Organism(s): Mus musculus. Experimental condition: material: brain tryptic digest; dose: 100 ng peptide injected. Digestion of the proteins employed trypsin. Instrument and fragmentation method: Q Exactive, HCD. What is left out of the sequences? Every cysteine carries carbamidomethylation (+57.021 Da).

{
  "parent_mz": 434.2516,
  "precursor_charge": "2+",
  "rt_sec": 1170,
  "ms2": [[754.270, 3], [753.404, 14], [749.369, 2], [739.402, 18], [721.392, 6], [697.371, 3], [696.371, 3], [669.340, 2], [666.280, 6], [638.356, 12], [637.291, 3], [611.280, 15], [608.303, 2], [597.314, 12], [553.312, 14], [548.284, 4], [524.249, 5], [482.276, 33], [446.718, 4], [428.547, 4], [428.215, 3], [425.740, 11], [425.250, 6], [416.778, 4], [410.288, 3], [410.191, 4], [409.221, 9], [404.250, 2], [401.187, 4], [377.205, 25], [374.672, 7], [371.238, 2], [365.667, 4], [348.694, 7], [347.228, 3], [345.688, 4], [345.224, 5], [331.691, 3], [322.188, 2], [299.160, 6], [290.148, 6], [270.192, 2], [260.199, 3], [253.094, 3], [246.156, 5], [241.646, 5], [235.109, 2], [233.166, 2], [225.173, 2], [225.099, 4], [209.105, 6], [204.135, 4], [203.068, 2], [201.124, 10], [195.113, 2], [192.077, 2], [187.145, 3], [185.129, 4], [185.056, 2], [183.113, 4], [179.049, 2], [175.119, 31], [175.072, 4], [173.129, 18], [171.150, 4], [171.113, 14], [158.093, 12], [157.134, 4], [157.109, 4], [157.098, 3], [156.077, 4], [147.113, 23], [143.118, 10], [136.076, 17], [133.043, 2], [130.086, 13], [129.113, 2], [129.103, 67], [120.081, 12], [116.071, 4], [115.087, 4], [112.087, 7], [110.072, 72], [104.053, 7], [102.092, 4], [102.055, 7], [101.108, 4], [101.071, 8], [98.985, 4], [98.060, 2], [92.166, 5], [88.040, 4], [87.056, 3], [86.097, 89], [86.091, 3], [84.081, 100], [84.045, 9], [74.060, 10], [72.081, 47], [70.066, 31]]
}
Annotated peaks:
y1 +K: 147.113
y2 +L: 260.199
y3 +S: 347.228
y4 +G: 404.250
y6 +SF: 638.356
y7 +T: 739.402
b6: 608.303
b7 +L: 721.392
y1-18: 129.103
y1-17: 130.086
a1: 101.108
prec-18^2: 425.250
prec-17^2: 425.740
immonium T: 74.060
immonium K-17: 84.081
immonium L/I: 86.097
immonium F: 120.081
Likeliest peptide: KTSFGSLK (0.90) or IGVDHVAR isolated at M+1 (0.05)
Modified residues: none; Chemical formula: C39H66N10O12; Calculated monoisotopic mass: 866.4862 Da; Matched intensity: 37%; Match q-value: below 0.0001; Protein: NADH dehydrogenase [ubiquinone] flavoprotein 1, mitochondrial (Ndufv1, Q91YT0); Protein positions: 29-36; Protein's organism: Mus musculus